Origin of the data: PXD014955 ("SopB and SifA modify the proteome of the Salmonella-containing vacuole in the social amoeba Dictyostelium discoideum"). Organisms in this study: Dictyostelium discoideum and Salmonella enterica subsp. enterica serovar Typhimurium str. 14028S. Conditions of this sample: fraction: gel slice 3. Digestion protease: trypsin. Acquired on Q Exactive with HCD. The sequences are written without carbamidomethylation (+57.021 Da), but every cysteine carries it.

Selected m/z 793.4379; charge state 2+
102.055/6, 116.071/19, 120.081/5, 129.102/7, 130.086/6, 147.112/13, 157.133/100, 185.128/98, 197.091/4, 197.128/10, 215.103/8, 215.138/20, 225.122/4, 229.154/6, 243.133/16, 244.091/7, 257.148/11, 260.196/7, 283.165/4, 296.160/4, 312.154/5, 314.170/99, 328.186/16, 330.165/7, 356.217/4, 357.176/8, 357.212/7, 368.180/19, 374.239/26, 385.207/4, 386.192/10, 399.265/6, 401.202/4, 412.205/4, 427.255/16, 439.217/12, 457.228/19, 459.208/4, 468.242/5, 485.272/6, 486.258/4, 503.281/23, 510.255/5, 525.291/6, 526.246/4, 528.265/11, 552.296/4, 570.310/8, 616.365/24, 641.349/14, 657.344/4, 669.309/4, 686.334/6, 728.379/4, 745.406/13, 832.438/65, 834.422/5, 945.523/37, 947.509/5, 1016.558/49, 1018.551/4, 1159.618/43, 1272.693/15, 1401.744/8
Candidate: AIEIE[+14.0157]ALSEIENLK - 90%
PTMs: methylation on E5
Monoisotopic mass: 1584.8611 Da
Error: +0.1 ppm
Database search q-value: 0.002
Protein match: Major vault protein beta (mvpB, P54659)
Species: Dictyostelium discoideum
Observed mass: 1584.861 Da
Order not fixed by the main ion series: A1-I2
Peak labels:
102.055: Imm-E
129.102: y1-H2O
130.086: y1-NH3
147.112: y1
157.133: a2
185.128: b2
197.091: internal E[+14.0157]A-H2O
215.103: internal E[+14.0157]A
215.138: internal IE-CO
225.122: internal IE-H2O
229.154: internal IE[+14.0157]-CO
243.133: internal IE
244.091: internal EN
257.148: internal IE[+14.0157]
260.196: y2
296.160: b3-H2O
312.154: internal LSE-H2O
314.170: b3
328.186: internal IE[+14.0157]A
330.165: internal LSE
356.217: internal IEI
357.176: internal IEN
357.212: y3-NH3
368.180: internal EIE[+14.0157]-H2O
374.239: y3
386.192: internal EIE[+14.0157]
401.202: internal ALSE
427.255: b4
457.228: internal EIE[+14.0157]A
459.208: internal SEIE
485.272: y4-H2O
486.258: y4-NH3
503.281: y4
552.296: b5-H2O
570.310: b5
616.365: y5
641.349: b6
728.379: y6-NH3
745.406: y6
832.438: y7
945.523: y8
1016.558: y9
1159.618: y10
1272.693: y11
1401.744: y12